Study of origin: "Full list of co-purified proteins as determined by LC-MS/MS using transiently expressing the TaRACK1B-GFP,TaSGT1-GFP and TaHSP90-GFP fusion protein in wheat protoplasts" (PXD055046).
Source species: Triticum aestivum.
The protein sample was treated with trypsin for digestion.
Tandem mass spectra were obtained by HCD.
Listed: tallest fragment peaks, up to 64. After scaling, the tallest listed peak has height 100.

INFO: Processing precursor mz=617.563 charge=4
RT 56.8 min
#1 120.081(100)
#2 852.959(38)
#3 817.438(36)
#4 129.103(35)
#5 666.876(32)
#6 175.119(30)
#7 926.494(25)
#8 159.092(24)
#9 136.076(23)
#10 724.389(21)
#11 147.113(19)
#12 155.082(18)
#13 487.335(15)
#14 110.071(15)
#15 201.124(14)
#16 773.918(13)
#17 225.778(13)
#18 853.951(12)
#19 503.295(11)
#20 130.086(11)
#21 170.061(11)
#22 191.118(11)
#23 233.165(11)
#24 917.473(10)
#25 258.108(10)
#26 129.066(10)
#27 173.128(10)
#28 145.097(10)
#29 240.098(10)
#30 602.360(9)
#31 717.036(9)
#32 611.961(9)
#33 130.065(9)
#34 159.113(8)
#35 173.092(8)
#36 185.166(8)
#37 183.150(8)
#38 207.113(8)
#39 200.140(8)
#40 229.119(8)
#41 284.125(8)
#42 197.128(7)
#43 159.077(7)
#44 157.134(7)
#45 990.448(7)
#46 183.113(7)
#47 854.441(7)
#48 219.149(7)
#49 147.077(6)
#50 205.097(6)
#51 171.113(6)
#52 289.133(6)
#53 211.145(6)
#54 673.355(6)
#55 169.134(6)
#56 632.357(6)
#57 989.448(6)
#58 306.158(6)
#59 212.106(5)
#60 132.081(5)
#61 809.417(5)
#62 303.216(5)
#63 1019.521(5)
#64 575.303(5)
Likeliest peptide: ATEQWFASVDGFRDAALDAIKR
Reliability: 0.99
Modifications: none; Calculated monoisotopic mass: 2466.2292 Da; Measured neutral mass: 2466.223 Da
Fragment annotation: 175.119 -> y1 | 303.216 -> y2 | 487.335 -> y4 | 602.360 -> y5 | 666.876 -> y12(2+) | 724.389 -> y13(2+) | 773.918 -> y14(2+) | 817.438 -> y15(2+) | 852.959 -> y16(2+) | 926.494 -> y17(2+) | 1019.521 -> y18(2+) | 173.092 -> b2 | 200.140 -> y3-NH3(2+) | 917.473 -> y17-H2O(2+) | 155.082 -> b2-H2O | 284.125 -> b3-H2O | 145.097 -> a2 | 159.077 -> int. AS | 201.124 -> int. LD-CO | 205.097 -> int. GF | 229.119 -> int. LD | 240.098 -> int. EQ-H2O | 258.108 -> int. EQ | 120.081 -> F immonium | 159.092 -> W immonium